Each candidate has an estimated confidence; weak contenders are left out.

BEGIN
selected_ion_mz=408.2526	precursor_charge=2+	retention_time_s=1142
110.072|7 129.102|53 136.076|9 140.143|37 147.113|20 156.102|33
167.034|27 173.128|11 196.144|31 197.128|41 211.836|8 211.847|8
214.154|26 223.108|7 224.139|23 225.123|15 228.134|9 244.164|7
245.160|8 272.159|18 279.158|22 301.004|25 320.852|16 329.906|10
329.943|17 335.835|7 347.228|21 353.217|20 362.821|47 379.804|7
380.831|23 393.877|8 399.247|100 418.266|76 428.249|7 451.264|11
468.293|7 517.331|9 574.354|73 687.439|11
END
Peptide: QLGVAK[Lactyl]K - fairly confident
Calculated monoisotopic mass: 814.4913 Da | Precursor error: -0.7 ppm | Backbone bonds with an ion: 6 of 6 | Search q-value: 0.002 | Residues whose order the peaks leave open: none
Marked peaks: 129.102 [y1-H2O], 147.113 [y1], 214.154 [a2], 224.139 [b2-H2O], 225.123 [b2-NH3], 228.134 [internal-GVA], 244.164 [internal-AK[Lactyl]-CO], 272.159 [internal-AK[Lactyl]], 347.228 [y2], 399.247 [precursor-H2O^2], 418.266 [y3], 428.249 [internal-GVAK[Lactyl]], 451.264 [b5-H2O], 517.331 [y4], 574.354 [y5], 687.439 [y6]

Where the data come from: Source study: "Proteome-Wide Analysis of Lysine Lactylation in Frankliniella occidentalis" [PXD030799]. The biological source of the sample is Frankliniella sp. BIOUG14947-G11. The sample: material: whole insect; extract: anti-lactyllysine immunoaffinity enrichment. Digested with trypsin. Spectra were acquired by HCD fragmentation; the instrument was Q Exactive HF.